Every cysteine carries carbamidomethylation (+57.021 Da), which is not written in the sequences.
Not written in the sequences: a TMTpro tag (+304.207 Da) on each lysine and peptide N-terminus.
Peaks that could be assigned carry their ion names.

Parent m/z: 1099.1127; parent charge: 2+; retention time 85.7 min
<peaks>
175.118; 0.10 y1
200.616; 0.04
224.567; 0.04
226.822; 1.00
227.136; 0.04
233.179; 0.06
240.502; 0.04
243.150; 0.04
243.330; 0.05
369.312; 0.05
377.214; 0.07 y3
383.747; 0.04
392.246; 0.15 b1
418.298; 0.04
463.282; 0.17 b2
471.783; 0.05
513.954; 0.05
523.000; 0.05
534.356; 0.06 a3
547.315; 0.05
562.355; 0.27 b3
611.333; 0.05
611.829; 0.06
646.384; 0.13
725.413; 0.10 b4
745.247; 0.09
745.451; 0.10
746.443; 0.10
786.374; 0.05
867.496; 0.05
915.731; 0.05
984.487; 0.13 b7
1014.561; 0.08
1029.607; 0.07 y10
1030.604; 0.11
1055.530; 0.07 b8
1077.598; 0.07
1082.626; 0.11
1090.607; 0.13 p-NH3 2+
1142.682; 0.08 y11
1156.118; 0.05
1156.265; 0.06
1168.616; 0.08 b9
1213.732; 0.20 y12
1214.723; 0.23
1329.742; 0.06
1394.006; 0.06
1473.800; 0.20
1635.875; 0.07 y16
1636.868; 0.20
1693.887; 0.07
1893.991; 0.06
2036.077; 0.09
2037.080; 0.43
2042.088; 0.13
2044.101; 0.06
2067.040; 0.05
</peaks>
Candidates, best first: {"SAVYGSDAIGGVVNIITTR": "99%"}
Molecular formula: C90[13C]7H162N24[15N]2O31
Calculated mass: 2196.2075 Da
Mass error: +1.5 ppm
Share of listed intensity explained: 28%
Backbone bonds with an ion: 9 of 18
Measured neutral mass: 2196.211 Da
Residues whose order the peaks leave open: G5-D7, G10-I16

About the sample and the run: Proteolysis was carried out with trypsin. Spectra from Orbitrap Fusion Lumos.